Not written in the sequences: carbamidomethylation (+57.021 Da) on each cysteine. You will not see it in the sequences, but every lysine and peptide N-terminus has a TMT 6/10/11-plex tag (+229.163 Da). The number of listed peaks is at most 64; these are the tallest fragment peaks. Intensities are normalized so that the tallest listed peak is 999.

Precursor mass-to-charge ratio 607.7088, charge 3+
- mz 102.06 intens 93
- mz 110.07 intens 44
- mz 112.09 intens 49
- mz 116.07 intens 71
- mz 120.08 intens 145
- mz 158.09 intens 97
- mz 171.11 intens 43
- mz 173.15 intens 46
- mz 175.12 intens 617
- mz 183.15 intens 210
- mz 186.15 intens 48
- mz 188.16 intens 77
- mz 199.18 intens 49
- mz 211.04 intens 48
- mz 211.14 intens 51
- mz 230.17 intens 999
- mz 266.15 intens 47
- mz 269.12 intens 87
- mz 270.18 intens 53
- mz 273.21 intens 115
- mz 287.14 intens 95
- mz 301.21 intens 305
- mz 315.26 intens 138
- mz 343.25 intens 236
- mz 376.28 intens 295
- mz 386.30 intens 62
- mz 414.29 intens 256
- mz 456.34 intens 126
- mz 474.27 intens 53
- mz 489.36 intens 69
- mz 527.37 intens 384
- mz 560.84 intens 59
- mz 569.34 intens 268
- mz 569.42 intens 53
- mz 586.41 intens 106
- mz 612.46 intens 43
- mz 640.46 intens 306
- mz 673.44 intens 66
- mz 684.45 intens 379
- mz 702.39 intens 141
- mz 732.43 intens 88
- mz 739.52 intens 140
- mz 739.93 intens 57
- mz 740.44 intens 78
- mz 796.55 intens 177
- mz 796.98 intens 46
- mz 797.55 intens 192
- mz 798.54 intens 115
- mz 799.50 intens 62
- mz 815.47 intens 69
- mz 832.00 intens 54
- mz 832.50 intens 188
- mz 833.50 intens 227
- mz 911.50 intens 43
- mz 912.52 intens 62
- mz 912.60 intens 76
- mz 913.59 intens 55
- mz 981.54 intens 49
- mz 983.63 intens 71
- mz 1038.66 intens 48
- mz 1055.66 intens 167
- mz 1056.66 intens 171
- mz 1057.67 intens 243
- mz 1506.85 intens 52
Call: IILDLISESPIK with a sodium ion in place of a proton (+21.982 Da); the site is not settled (90%)
Protein's organism: Homo sapiens
Peak annotations:
  230.17 cleaved tag
  684.45 b4
  376.28 y1
  569.34 y8^2
  343.25 b1
  315.26 a1
  456.34 b2
  586.41 y3
  740.44 y11^2 iso1
  489.36 y2
  673.44 y4
  739.93 y11^2
  569.42 b3
  911.50 y6

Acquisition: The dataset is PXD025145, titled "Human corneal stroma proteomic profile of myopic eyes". The biological source of the sample is Homo sapiens. The sample: run type: fraction series; material: corneal stroma tissue (surgical lenticule); clinical group: myopia; tmt channels: low myopia (3 pools) and high myopia (3 pools); fraction: fraction 14. Protease: trypsin. Run on Q Exactive, fragmented with HCD.